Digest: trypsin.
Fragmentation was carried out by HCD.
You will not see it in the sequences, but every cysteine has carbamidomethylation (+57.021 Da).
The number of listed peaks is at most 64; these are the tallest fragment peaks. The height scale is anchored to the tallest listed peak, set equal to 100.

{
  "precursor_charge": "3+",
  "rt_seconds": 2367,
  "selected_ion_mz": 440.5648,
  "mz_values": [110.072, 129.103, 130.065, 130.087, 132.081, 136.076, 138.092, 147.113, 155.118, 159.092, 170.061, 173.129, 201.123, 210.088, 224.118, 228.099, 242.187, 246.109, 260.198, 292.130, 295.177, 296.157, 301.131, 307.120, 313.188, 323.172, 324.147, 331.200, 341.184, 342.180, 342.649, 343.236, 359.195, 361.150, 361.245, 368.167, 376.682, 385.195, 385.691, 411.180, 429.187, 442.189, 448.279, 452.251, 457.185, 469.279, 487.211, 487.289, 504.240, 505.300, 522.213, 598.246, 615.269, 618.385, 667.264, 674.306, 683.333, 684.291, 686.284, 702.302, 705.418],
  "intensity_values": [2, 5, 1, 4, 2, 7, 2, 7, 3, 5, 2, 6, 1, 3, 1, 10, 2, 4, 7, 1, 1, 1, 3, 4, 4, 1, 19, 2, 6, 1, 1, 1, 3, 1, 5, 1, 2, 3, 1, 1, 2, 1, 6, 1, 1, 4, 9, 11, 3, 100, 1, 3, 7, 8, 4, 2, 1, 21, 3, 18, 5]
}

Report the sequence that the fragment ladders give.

Neutral precursor mass: 1318.673 Da, from m/z 440.5648 at charge 3+.

From the C-terminus, the y series, with water plus one proton (19.018) as its origin:
y1 147.113: +128.095 = K
y2 260.198: +113.085 = L/I
y3 361.245: +101.047 = T
y4 448.279: +87.034 = S
y5 505.300: +57.021 = G
y6 618.385: +113.085 = L/I
y7 705.418: +87.033 = S
Going from the last y ion to the whole peptide (MH+): 614.26 = an unread stretch

With a proton (1.007) as the starting point, the b ladder from the N-terminus reads:
b2 324.147: +323.140 = tentatively H + W, order unknown
b3 487.211: +163.064 = Y
b4 615.269: +128.058 = Q
b5 702.302: +87.033 = S

Putting the steps together: {323.140}YQSLGSTLK. This is not a full sequence. I and L are not distinguished.

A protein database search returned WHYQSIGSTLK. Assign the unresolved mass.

- WH: calculated 323.138, observed 323.140
Total: 1318.667 Da calculated, 1318.673 Da from the precursor.

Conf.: 0.99
What each peak is: y5+ 505.30 | b5-H2O+ 684.29 | b2+ 324.15 | b5+ 702.30 | y5-H2O+ 487.29 | int(GST-H2O) 228.10 | b3+ 487.21 | y6+ 618.39 | y2+ 260.20 | y1+ 147.11 | imm(Y) 136.08 | b4+ 615.27 | y4+ 448.28 | int(SI-CO) 173.13 | y1-H2O+ 129.10 | y7+ 705.42 | y3+ 361.25 | imm(W) 159.09 | y1-NH3+ 130.09 | int(GST) 246.11 | int(IGST) 359.20 | int(HY) 301.13 | b4-NH3+ 598.25 | a5+ 674.31 | int(HYQ) 429.19 | y2-H2O+ 242.19 | imm(H) 110.07 | int(YQ) 292.13 | b5-H2O++ 342.65 | y3-H2O+ 343.24 | int(SI) 201.12